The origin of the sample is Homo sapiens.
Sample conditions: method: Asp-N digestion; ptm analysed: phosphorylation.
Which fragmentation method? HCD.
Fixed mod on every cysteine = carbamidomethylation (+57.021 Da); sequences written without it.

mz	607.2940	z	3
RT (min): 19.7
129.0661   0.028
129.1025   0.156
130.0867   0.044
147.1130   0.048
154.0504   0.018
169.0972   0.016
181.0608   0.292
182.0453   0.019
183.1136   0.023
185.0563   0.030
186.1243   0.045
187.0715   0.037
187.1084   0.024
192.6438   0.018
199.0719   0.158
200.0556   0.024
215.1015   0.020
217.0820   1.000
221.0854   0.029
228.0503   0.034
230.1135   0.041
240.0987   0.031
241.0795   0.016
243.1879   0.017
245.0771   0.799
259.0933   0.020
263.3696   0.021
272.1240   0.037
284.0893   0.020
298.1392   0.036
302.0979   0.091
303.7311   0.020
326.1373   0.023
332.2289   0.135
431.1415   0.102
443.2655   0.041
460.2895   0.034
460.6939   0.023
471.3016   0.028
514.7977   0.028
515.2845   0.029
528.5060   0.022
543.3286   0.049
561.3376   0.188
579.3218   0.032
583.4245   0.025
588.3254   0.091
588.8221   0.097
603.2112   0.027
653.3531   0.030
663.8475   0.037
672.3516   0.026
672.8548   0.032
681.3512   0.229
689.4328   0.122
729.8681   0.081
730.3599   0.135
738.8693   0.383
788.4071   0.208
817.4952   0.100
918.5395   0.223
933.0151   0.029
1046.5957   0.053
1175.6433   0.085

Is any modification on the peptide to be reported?
No.

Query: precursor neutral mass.
It is 1818.860 Da, since (m/z − 1.00728) × 3 gives that value.

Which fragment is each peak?
129.10 y1-H2O
130.09 y1-NH3
147.11 y1
186.12 int(GK)
187.07 int(GE)
187.11 int(VD-CO)
215.10 int(VD)
217.08 a2
230.11 int(QT)
245.08 b2
259.09 int(EE)
272.12 int(VDG)
284.09 int(DGE-H2O)
302.10 int(DGE)
326.14 b3-H2O
332.23 y3
431.14 int(DGEE)
443.27 y4-NH3
460.29 y4
514.80 y9-H2O++
515.28 y9-NH3++
543.33 y5-H2O
561.34 y5
579.32 y10-H2O++
588.33 y10++
588.82 y10++ M+1
672.35 y12-H2O++
672.85 y12-H2O++ M+1
681.35 y12++
689.43 y6
729.87 y13-H2O++
730.36 y13-NH3++
738.87 y13++
788.41 y14++
817.50 y7
918.54 y8
1046.60 y9
1175.64 y10

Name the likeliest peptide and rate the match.
DEVDGEEQTQKTQGKK
Chance of being right: 99%

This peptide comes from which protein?
Craniofacial development protein 1 (CFDP1, Q9UEE9), residues 37 to 52.